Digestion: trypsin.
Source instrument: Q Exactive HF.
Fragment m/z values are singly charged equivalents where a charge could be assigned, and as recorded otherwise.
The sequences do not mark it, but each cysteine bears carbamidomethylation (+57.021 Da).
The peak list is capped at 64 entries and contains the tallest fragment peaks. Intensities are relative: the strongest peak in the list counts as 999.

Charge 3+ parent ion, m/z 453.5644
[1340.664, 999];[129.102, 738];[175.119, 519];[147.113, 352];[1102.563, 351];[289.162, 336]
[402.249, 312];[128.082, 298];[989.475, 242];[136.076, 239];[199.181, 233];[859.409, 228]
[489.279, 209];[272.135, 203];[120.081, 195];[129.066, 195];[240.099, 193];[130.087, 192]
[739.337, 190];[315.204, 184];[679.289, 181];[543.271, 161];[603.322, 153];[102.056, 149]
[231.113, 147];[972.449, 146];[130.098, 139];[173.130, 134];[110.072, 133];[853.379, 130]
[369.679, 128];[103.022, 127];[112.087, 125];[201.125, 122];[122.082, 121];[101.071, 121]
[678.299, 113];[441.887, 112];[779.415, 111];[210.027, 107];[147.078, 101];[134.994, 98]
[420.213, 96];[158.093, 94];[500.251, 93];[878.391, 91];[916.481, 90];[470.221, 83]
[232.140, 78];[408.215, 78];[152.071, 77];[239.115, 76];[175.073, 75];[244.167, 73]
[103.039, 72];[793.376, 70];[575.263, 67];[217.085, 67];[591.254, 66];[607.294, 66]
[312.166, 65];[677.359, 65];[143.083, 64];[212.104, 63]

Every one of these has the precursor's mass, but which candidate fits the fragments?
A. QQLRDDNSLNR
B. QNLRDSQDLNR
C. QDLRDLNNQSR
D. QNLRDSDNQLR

A = QQLRDDNSLNR.

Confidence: very strong
Matched peaks:
101.071  a1
112.087  Imm-R-NH3
158.093  y1-NH3
175.119  y1
239.115  b2-H2O
240.099  b2-NH3
272.135  y2-NH3
289.162  y2
312.166  b5-H2O++
369.679  b6-H2O++
402.249  y3
470.221  b8-H2O++
489.279  y4
543.271  y9-NH3++
603.322  y5
607.294  y10-NH3++
739.337  b6-NH3
853.379  b7-NH3
972.449  y8-NH3
989.475  y8
1102.563  y9